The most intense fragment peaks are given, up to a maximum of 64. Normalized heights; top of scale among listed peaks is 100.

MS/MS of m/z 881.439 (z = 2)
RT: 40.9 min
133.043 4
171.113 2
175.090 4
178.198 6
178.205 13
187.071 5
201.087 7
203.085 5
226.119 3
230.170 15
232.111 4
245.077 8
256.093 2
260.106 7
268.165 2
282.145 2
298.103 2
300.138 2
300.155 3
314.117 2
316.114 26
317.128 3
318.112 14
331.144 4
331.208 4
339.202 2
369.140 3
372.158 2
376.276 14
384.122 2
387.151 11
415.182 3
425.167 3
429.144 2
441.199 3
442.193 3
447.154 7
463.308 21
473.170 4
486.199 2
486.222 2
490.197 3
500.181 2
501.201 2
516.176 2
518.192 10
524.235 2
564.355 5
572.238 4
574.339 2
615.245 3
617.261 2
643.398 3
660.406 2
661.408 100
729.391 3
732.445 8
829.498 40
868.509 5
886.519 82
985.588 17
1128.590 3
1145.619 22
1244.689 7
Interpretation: MADEAVC(cam)VGPAPTSK(tmt) (secure)
Mods: carbamidomethylation on C7 and a TMT 6/10/11-plex tag on K15
Molecular formula: C71[13C]4H125N18[15N]O25S2
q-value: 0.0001
Protein: Propionyl-CoA carboxylase alpha chain, mitochondrial (Pcca, Q91ZA3)
Location: 101-115
Protein's organism: Mus musculus
Matched peaks:
mz,ion
133.043,immonium C(cam)
171.113,internal-AV
175.090,a2
187.071,internal-AD
201.087,internal-EA
203.085,b2
226.119,internal-GPA
230.170,whole tag
232.111,internal-VC(cam)-28
245.077,internal-DE
260.106,internal-VC(cam)
282.145,internal-EAV-18
298.103,internal-ADE-18
300.155,internal-EAV
316.114,internal-ADE
317.128,internal-C(cam)VG
318.112,b3
331.144,internal-AVC(cam)
376.276,y1
387.151,internal-ADEA
415.182,internal-DEAV
429.144,b4-18
447.154,b4
463.308,y2
490.197,a5
500.181,b5-18
518.192,b5
564.355,y3
617.261,b6
643.398,y4-18
661.408,y4
732.445,y5
829.498,y6
868.509,y7-18
886.519,y7
985.588,y8
1128.590,y9-17
1145.619,y9
1244.689,y10

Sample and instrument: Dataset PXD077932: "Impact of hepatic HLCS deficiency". Sample source (organism): Mus musculus. Sample conditions: run type: fraction series; material: liver; genotype: Hlcs floxed; time: 24 h fasted; tmt mix: eGFP-injected control and iCre-injected Hlcs liver knockout; fraction: 10. Enzymatic digestion was performed using trypsin. Spectra were acquired by HCD fragmentation; the instrument was Orbitrap Fusion Lumos.